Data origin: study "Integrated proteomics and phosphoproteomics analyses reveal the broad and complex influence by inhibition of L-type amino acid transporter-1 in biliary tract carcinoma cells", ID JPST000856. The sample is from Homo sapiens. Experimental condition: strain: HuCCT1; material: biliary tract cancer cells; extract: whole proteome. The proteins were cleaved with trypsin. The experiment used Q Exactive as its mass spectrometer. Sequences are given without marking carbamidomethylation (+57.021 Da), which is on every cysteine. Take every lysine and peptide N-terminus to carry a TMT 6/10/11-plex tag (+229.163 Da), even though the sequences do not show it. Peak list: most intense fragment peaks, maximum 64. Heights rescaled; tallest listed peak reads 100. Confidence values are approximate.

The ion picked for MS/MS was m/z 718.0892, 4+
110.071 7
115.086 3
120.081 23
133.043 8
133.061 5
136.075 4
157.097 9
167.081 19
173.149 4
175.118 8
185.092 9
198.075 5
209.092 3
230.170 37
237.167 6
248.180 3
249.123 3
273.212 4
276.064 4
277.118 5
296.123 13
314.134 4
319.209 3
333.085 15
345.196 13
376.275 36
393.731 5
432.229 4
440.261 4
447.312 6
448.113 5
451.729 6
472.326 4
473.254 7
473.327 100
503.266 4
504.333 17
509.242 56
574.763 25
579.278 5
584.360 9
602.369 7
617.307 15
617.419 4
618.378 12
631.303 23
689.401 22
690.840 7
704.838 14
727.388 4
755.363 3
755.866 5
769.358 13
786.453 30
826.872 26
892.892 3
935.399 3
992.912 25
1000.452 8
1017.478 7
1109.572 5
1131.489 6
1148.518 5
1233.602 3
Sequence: DSAQRDDMIFEDCGDVPSEPK
Certainty: near certain
Alternative assignments: -
Modified residues: only the fixed ones; Intensity explained: 80%; Bonds covered: 17 of 20; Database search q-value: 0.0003; From protein: Sodium/potassium-transporting ATPase subunit beta-1 (ATP1B1, P05026); Protein's organism: Homo sapiens; Observed mass: 2868.328 Da
Peak labels:
110.071 7 ?
115.086 3 ?
120.081 23 immonium F
133.043 8 immonium C(cam)
133.061 5 ?
136.075 4 ?
157.097 9 int(PS-CO)
167.081 19 int(PS-H2O)
173.149 4 ?
175.118 8 ?
185.092 9 int(PS)
198.075 5 ?
209.092 3 ?
230.170 37 cleaved tag
237.167 6 y2^2
248.180 3 ?
249.123 3 int(FE-CO)
273.212 4 ?
276.064 4 int(DC)
277.118 5 int(FE)
296.123 13 int(PSE-H2O)
314.134 4 int(PSE)
319.209 3 ?
333.085 15 int(DCG)
345.196 13 b1
376.275 36 y1
393.731 5 y5^2
432.229 4 b2
440.261 4 ?
447.312 6 ?
448.113 5 int(DCGD)
451.729 6 b6^2
472.326 4 ?
473.254 7 ?
473.327 100 y2
503.266 4 b3
504.333 17 ?
509.242 56 b7^2
574.763 25 b8^2
579.278 5 ?
584.360 9 y3-H2O
602.369 7 y3
617.307 15 ?
617.419 4 ?
618.378 12 ?
631.303 23 b9^2
689.401 22 y4
690.840 7 ?
704.838 14 b10^2
727.388 4 ?
755.363 3 ?
755.866 5 ?
769.358 13 b11^2
786.453 30 y5
826.872 26 b12^2
892.892 3 ?
935.399 3 b14^2
992.912 25 b15^2
1000.452 8 b7-NH3
1017.478 7 b7
1109.572 5 ?
1131.489 6 b8-NH3
1148.518 5 b8
1233.602 3 ?